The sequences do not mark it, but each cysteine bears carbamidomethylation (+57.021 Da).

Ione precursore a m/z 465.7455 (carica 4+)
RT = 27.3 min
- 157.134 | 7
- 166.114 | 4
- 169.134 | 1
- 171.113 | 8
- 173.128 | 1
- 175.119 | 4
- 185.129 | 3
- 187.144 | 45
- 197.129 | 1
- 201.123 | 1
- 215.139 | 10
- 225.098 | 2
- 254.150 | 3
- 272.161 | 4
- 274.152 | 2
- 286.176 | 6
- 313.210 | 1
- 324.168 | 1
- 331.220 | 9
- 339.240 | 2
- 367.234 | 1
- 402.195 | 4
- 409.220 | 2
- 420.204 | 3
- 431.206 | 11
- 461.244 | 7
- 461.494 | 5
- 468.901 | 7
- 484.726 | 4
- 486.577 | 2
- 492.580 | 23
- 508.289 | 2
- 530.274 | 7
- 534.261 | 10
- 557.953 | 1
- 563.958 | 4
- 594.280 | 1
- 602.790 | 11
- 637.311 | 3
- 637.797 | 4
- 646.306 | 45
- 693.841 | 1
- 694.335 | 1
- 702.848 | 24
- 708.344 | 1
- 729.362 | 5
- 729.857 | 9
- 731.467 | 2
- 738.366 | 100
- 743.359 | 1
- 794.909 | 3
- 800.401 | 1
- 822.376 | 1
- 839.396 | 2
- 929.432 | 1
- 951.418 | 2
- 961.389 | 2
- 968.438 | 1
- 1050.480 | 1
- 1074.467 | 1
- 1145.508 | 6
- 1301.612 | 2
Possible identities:
1. GITIAISHVEYETDRR 0.99
Modified residues: none
Elemental formula: C80H130N24O27
Calculated mass: 1858.9537 Da
Precursor mass error: -0.4 ppm
Intensity explained: 93%
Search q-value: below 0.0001
Organism: Ferrimicrobium acidiphilum
Measured neutral mass: 1858.953 Da
Peaks accounted for:
  738.366 y12++
  187.144 int. IT-CO
  646.306 y10++
  702.848 y11++
  492.580 y12+++
  431.206 y10+++
  602.790 y9++
  215.139 int. IT
  534.261 y8++
  331.220 y2
  729.857 y12-NH3++
  171.113 b2
  157.134 int. IA-CO
  461.244 parent-H2O++++
  468.901 y11+++
  530.274 y13+++
  286.176 int. TIA
  461.494 parent-NH3++++
  729.362 y12-H2O++
  166.114 y2++
  484.726 y7++
  402.195 y9+++
  175.119 y1
  272.161 b3
  637.797 y10-NH3++
  563.958 y14+++
  185.129 int. IA
  794.909 y13++
  420.204 y6++
  254.150 b3-H2O
  225.098 int. SH
  274.152 y4++
  951.418 y7-NH3
  409.220 int. AISH
  839.396 y6
  968.438 y7
  197.129 int. IT-H2O
  694.335 y11-NH3++
  1050.480 y8-NH3
  693.841 y11-H2O++
  594.280 y9-NH3++
  173.128 int. IS-CO
  324.168 int. SHV
  313.210 y2-H2O
  822.376 y6-NH3
  201.123 int. IS
  367.234 b4-H2O

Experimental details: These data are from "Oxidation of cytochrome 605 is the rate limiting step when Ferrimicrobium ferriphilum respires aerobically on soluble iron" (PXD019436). The sample under study is from Ferrimicrobium acidiphilum DSM 19497. Cleavage enzyme: trypsin. Instrument: Orbitrap Fusion (fragmentation by HCD).